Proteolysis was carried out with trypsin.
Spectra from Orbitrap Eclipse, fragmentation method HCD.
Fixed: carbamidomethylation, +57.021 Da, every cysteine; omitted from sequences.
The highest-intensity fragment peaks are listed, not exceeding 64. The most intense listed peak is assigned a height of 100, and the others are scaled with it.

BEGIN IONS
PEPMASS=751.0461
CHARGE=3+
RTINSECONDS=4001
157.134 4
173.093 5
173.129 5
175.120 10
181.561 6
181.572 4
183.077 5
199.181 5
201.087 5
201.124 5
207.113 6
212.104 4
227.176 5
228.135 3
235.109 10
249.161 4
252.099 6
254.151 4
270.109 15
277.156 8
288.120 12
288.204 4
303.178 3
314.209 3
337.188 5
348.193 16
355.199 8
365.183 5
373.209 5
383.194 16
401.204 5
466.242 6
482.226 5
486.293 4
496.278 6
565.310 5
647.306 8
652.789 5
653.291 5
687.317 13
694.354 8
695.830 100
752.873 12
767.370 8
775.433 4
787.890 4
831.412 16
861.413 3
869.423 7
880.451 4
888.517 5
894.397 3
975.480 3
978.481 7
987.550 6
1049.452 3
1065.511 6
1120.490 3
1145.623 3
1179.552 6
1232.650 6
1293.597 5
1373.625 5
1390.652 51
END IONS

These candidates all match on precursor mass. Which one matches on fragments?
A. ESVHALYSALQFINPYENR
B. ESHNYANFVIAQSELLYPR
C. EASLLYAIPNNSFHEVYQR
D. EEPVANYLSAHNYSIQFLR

Option: C; peptide: EASLLYAIPNNSFHEVYQR. Match counts for b and y ions: 1 for A, 2 for B, 18 for C and 2 for D.

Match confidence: high
Peaks accounted for: 175.120 -> y_1 | 303.178 -> y_2 | 466.242 -> y_3 | 565.310 -> y_4 | 694.354 -> y_5 | 831.412 -> y_6 | 978.481 -> y_7 | 1065.511 -> y_8 | 1179.552 -> y_9 | 1293.597 -> y_10 | 647.306 -> y_10^2 | 1390.652 -> y_11 | 695.830 -> y_11^2 | 787.890 -> y_13^2 | 869.423 -> y_14^2 | 201.087 -> b_2 | 288.120 -> b_3 | 401.204 -> b_4 | 1373.625 -> y_11-NH3 | 687.317 -> y_11-NH3^2 | 183.077 -> b_2-H2O | 270.109 -> b_3-H2O | 383.194 -> b_4-H2O | 496.278 -> b_5-H2O | 173.093 -> a_2 | 373.209 -> a_4 | 173.129 -> int. SL-CO | 199.181 -> int. LL-CO | 201.124 -> int. SL | 207.113 -> int. YA-CO | 212.104 -> int. PN | 227.176 -> int. LL | 235.109 -> int. YA | 249.161 -> int. LY-CO | 277.156 -> int. LY | 314.209 -> int. SLL | 348.193 -> int. LYA